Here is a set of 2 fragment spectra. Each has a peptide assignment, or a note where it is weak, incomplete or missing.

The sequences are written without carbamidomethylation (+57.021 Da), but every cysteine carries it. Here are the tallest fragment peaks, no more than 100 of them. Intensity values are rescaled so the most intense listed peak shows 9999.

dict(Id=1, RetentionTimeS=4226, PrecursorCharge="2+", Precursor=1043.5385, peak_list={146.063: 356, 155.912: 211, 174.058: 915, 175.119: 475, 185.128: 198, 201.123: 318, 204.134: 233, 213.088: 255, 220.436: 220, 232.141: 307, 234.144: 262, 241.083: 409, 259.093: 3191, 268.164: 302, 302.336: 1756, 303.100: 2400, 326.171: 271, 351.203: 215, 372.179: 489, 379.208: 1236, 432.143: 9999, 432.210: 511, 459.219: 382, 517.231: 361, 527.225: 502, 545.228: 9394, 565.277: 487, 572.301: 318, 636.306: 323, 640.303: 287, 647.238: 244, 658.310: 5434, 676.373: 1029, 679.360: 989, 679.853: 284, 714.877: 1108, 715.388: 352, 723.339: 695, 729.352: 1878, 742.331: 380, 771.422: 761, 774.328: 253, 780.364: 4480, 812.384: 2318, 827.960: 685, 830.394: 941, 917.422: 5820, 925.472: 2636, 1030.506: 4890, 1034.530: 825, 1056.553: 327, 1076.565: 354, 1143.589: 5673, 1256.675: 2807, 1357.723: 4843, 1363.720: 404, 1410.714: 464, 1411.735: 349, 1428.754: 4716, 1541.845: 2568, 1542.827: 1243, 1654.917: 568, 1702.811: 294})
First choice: [+42.0106]-MEELLATIILHGSAGEFGR
Estimated probability: 0.50
Other candidates: [+42.0106]-MEELLATIIIHGSAGEFGR - 0.50
Fragment matches for the leading candidate: 175.119: y(1) | 232.141: y(2) | 379.208: y(3) | 565.277: y(5) | 636.306: y(6) | 723.339: y(7) | 780.364: y(8) | 917.422: y(9) | 459.219: y(9)^2 | 1030.506: y(10) | 1143.589: y(11) | 572.301: y(11)^2 | 1256.675: y(12) | 1357.723: y(13) | 679.360: y(13)^2 | 1428.754: y(14) | 714.877: y(14)^2 | 1541.845: y(15) | 771.422: y(15)^2 | 1654.917: y(16) | 827.960: y(16)^2 | 174.058: b(1) | 303.100: b(2) | 432.143: b(3) | 545.228: b(4) | 658.310: b(5) | 729.352: b(6) | 830.394: b(7) | 1056.553: b(9) | 1363.720: b(12) | 1411.735: y(14)-17 | 527.225: b(4)-18 | 640.303: b(5)-18 | 812.384: b(7)-18 | 925.472: b(8)-18 | 146.063: a(1) | 517.231: a(4) | 1034.530: parent-18^2 | 185.128: internal LA | 241.083: internal EE-18 | 259.093: internal EE | 372.179: internal EEL

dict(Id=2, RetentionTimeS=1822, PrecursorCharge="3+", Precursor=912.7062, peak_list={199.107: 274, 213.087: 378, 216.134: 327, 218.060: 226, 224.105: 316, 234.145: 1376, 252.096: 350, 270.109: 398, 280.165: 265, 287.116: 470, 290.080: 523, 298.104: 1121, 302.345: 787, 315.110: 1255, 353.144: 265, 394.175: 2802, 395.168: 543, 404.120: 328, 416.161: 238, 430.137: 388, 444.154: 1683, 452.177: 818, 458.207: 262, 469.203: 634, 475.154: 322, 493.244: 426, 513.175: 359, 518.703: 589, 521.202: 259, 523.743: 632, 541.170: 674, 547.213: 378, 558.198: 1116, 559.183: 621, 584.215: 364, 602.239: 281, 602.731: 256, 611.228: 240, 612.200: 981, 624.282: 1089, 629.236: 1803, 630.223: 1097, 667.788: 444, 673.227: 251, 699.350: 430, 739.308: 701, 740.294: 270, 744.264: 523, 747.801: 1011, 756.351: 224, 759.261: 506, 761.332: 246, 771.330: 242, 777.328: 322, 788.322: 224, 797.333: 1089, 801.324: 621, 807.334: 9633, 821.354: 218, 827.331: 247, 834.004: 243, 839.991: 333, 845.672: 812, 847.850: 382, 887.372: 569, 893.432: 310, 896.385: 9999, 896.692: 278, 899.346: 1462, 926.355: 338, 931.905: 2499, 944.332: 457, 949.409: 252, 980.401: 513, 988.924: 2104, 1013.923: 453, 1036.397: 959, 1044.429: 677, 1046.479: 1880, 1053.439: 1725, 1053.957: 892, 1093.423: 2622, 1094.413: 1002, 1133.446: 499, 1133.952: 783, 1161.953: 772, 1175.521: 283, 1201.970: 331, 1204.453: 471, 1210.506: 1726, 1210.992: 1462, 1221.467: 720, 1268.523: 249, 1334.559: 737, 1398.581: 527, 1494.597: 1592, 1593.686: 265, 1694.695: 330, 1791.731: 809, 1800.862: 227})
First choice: EADPGCENAPTVCLQGHCDMVCSK with an M+1 precursor
Estimated probability: 0.90
Cleavages seen: 21 of 23
Fragment matches: 234.145: y(2) | 394.175: y(3) | 493.244: y(4) | 624.282: y(5) | 739.308: y(6) | 899.346: y(7) | 1036.397: y(8) | 518.703: y(8)^2 | 1093.423: y(9) | 547.213: y(9)^2 | 1221.467: y(10) | 1334.559: y(11) | 667.788: y(11)^2 | 1494.597: y(12) | 747.801: y(12)^2 | 1593.686: y(13) | 797.333: y(13)^2 | 1694.695: y(14) | 847.850: y(14)^2 | 1791.731: y(15) | 896.385: y(15)^2 | 931.905: y(16)^2 | 988.924: y(17)^2 | 1053.439: y(18)^2 | 1133.446: y(19)^2 | 1161.953: y(20)^2 | 1210.506: y(21)^2 | 807.334: y(21)^3 | 845.672: y(22)^3 | 630.223: b(6) | 759.261: b(7) | 944.332: b(9) | 216.134: y(2)-18 | 1204.453: y(10)-17 | 602.239: y(10)-18^2 | 602.731: y(10)-17^2 | 788.322: y(13)-18^2 | 887.372: y(15)-18^2 | 980.401: y(17)-17^2 | 1044.429: y(18)-18^2 | 1201.970: y(21)-17^2 | 298.104: b(3)-18 | 452.177: b(5)-18 | 612.200: b(6)-18 | 199.107: internal PT | 213.087: internal DP | 218.060: internal GC | 270.109: internal DPG | 290.080: internal CE | 315.110: internal PGC | 404.120: internal CEN | 430.137: internal DPGC | 444.154: internal PGCE | 458.207: internal PTVC | 558.198: internal PGCEN | 629.236: internal PGCENA | 699.350: internal PTVCLQ | 1133.952: y(19)^2 M+1

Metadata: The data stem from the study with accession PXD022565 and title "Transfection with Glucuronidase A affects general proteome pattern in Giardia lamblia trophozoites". Material from Giardia duodenalis assemblage B was analysed. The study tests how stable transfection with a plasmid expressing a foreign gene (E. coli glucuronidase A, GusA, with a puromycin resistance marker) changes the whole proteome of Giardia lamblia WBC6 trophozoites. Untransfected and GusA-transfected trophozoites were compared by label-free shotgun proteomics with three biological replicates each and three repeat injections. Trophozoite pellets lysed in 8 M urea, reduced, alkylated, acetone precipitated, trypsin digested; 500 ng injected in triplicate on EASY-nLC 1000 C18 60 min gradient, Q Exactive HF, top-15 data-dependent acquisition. Experimental condition: strain: WBC6; material: trophozoites; genotype: wild type (untransfected); medium: modified TYI-S-33. Proteins were cut into peptides with trypsin. Mass spectrometer: Q Exactive HF. Fragmentation method: HCD.